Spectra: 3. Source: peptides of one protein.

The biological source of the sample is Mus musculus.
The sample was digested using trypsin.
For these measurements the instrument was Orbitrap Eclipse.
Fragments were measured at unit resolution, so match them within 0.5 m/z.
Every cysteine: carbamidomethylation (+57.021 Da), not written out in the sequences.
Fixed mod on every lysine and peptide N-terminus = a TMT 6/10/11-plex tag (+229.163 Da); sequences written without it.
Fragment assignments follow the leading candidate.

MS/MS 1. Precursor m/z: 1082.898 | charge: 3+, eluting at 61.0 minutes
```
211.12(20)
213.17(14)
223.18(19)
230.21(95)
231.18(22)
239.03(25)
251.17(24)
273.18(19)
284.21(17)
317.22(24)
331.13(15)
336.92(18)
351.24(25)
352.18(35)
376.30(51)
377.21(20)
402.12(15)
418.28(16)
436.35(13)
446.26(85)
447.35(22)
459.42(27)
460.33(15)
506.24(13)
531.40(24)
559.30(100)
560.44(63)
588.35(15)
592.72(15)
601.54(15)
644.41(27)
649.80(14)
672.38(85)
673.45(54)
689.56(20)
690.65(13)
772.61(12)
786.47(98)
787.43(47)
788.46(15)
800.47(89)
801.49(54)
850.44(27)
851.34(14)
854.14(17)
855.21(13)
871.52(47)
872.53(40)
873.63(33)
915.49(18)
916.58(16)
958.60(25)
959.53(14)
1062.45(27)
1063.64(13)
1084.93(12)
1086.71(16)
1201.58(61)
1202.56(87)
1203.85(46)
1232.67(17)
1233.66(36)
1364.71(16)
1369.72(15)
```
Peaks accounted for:
376.30  y1 +K
850.44  y5
317.22  b1 +S
446.26  b2 +E
559.30  b3 +L
672.38  b4 +I
800.47  b5 +Q
871.52  b6 +A
958.60  b7 +S
1086.71  b8 +Q
1201.58  b9 +D
1369.72  b11 +PA
854.14  b14^2 +VTH
506.24  y2-NH3
418.28  a2
531.40  a3
644.41  a4 or y15-H2O^3
447.35  b2+i
801.49  b5+i
851.34  y5+i
959.53  b7+i
Ranked matches:
1. SELIQASQDPAVTHLMGLFEPTEM[Oxidation]K | probable

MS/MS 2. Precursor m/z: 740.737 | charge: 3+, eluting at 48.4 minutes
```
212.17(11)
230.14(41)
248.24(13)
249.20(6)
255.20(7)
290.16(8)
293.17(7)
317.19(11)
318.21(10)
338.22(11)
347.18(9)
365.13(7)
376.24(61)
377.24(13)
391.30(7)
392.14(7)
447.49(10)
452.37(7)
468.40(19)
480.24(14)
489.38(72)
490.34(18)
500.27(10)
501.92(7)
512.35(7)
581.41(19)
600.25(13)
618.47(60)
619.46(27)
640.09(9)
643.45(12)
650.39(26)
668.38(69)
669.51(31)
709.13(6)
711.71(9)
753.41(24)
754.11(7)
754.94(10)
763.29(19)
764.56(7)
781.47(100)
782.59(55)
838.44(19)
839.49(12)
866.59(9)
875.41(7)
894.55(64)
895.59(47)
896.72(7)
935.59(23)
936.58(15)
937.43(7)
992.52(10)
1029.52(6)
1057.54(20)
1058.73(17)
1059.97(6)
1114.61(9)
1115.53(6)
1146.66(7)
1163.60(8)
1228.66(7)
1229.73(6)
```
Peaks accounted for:
376.24  y1 +K
489.38  y2 +L
618.47  y3 +E
838.44  y5 +GY
935.59  y6 +P
468.40  y6^2
992.52  y7 +G
1163.60  y9 +GN
317.19  b1 +S
480.24  b2 +Y
581.41  b3 +T
668.38  b4 +S
894.55  b6 +IL
1057.54  b7 +Y
1114.61  b8 +G
1228.66  b9 +N
643.45  b10^2 +G
764.56  y4-NH3
1146.66  y9-NH3
650.39  b4-H2O
452.37  a2
1029.52  a7
781.47  y4 or b5
866.59  b14^2 or a6
377.24  y1+i
490.34  y2+i
619.46  y3+i
669.51  b4+i
839.49  y5+i
895.59  b6+i
936.58  y6+i
1058.73  b7+i
1115.53  b8+i
1229.73  b9+i
Ranked matches:
1. SYTSILYGNGPGYELK | confident

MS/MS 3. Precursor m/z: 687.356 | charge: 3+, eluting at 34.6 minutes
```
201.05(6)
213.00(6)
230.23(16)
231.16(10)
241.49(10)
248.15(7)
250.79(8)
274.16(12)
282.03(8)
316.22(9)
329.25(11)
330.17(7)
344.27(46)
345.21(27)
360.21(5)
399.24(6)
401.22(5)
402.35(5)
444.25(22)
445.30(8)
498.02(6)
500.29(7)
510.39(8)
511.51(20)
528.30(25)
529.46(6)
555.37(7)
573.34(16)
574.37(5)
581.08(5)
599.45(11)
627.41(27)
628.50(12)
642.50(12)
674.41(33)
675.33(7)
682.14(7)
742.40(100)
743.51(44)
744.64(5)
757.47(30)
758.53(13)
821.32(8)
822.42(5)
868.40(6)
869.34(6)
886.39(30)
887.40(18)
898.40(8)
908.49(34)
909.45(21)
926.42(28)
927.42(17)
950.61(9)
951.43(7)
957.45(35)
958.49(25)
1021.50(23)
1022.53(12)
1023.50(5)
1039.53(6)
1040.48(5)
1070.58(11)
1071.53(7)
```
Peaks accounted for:
274.16  y2 +VR
345.21  y3 +A
444.25  y4 +V
573.34  y5 +E
674.41  y6 +T
950.61  y8 +EM[Oxidation]
1021.50  y9 +A
344.27  b1 +N
528.30  b3 +PS
627.41  b4 +V
742.40  b5 +D
926.42  b7 +PS
1039.53  b8 +L
555.37  y5-H2O
908.49  b7-H2O
316.22  a1
500.29  a3
511.51  y9^2 or b8-H2O^2
445.30  y4+i
529.46  b3+i
574.37  y5+i
628.50  b4+i
675.33  y6+i
743.51  b5+i
927.42  b7+i
1022.53  y9+i
Ranked matches:
1. NPSVDPSLAEM[Oxidation]TEVAVR | confident

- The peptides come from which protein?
  Alkaline phosphatase (Alpi, F8VPQ6).

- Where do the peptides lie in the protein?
  SELIQASQDPAVTHLMGLFEPTEMK (271-295), NPSVDPSLAEMTEVAVR (301-317), SYTSILYGNGPGYELK (407-422).

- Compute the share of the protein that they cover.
  Coverage = 58/554 residues = 10%.